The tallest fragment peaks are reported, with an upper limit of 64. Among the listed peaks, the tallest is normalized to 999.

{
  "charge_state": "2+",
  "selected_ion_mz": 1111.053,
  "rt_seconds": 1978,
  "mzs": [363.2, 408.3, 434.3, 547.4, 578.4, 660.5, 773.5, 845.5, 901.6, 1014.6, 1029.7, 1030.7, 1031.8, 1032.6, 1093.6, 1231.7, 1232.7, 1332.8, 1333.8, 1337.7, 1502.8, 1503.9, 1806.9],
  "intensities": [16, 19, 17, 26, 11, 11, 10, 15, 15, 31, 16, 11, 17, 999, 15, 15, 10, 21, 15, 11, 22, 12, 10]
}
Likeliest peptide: GSVTAGNSSQTSDGAGALILASEK 0.90
PTMs: none
Chemical formula: C90H153N27O38
Matched intensity: 12%
Cleavages seen: 8 of 23
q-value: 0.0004
Marked peaks: 363.2 y3 | 434.3 y4 | 547.4 y5 | 660.5 y6 | 773.5 y7 | 901.6 y9 | 1029.7 y11 | 1332.8 y14 | 1030.7 y11 iso1 | 1333.8 y14 iso1

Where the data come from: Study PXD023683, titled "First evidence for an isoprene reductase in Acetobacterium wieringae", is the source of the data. Recorded for this sample: organism: enrichment culture (Acetobacterium wieringae and Comamonas sp.); material: cells; medium: H2/bicarbonate minimal medium; treatment: no isoprene; time: 10 days. Protease: trypsin. MS2 spectra: HCD, acquired on Orbitrap Fusion Lumos. Fragment masses are of low resolution, good to about 0.5 m/z.